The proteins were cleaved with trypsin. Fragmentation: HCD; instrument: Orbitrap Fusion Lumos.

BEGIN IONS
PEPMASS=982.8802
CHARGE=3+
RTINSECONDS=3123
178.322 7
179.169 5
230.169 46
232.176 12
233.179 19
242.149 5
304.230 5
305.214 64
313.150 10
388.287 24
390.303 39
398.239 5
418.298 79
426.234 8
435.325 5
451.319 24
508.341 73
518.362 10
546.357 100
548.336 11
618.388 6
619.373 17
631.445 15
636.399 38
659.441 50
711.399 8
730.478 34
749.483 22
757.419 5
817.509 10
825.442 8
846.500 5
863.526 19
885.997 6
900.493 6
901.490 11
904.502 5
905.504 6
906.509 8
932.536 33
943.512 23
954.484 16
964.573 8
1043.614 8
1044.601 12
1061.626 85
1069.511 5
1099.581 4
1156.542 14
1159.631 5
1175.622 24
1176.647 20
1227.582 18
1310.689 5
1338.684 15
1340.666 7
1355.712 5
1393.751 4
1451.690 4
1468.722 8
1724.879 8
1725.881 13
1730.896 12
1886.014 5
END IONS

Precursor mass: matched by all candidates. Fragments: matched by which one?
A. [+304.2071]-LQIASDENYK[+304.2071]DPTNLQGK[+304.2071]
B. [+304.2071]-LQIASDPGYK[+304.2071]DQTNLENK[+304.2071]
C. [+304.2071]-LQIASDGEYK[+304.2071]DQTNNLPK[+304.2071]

A - [+304.2071]-LQIASDENYK[+304.2071]DPTNLQGK[+304.2071]. The matched b and y ions number 20 for A, 7 for B and 7 for C.

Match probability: 99%
Identified fragments: 242.149 (int QI), 305.214 (cleaved tag), 313.150 (int PTN), 390.303 (a1), 418.298 (b1), 426.234 (int PTNL), 451.319 (y1), 508.341 (y2), 518.362 (a2), 546.357 (b2), 548.336 (int K[+304.2071]D), 618.388 (y3-H2O), 619.373 (y3-NH3), 631.445 (a3), 636.399 (y3), 659.441 (b3), 711.399 (int YK[+304.2071]D), 730.478 (b4), 749.483 (y4), 817.509 (b5), 825.442 (int NYK[+304.2071]D), 846.500 (y5-NH3), 863.526 (y5), 885.997 (b10 2+), 932.536 (b6), 943.512 (b11 2+), 964.573 (y6), 1043.614 (y7-H2O), 1044.601 (y7-NH3), 1061.626 (y7), 1099.581 (b14 2+), 1159.631 (y8-NH3), 1175.622 (b8), 1176.647 (y8), 1310.689 (a9), 1338.684 (b9), 1886.014 (b11)